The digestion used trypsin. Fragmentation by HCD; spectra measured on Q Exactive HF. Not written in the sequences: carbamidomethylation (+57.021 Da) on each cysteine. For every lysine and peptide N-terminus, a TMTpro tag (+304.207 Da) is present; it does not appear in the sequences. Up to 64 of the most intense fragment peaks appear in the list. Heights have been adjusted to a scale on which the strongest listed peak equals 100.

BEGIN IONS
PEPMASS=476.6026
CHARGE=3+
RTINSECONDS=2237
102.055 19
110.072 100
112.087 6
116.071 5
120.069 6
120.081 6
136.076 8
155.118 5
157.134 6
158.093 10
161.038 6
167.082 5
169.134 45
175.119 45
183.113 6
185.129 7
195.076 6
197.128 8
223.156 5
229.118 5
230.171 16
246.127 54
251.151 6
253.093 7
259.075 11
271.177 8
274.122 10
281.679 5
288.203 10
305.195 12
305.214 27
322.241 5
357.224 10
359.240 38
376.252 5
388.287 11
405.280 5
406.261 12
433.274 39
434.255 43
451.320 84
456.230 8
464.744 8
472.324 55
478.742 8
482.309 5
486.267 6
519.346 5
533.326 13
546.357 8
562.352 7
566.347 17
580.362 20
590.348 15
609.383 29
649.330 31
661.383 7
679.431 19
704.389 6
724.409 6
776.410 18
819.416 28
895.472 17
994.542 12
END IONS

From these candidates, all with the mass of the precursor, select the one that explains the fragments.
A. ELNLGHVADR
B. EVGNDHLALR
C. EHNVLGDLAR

B. Matched ions (b and y): 4 for A, 15 for B and 4 for C.

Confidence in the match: 0.99
Assigned peaks:
110.072,imm. H
472.324,y(4)
175.119,y(1)
434.255,b(1)
359.240,y(3)
609.383,y(5)
819.416,b(5)
305.214,intact tag
102.055,imm. E
895.472,y(8)
590.348,b(3)
533.326,b(2)
994.542,y(9)
406.261,a(1)
305.195,y(5)^2
158.093,y(1)-NH3
288.203,y(2)
271.177,y(2)-NH3
478.742,b(6)^2
562.352,a(3)
253.093,int. DH
185.129,int. LA
112.087,imm. R-NH3
704.389,b(4)
251.151,int. HL
724.409,y(6)
157.134,int. LA-CO
223.156,int. HL-CO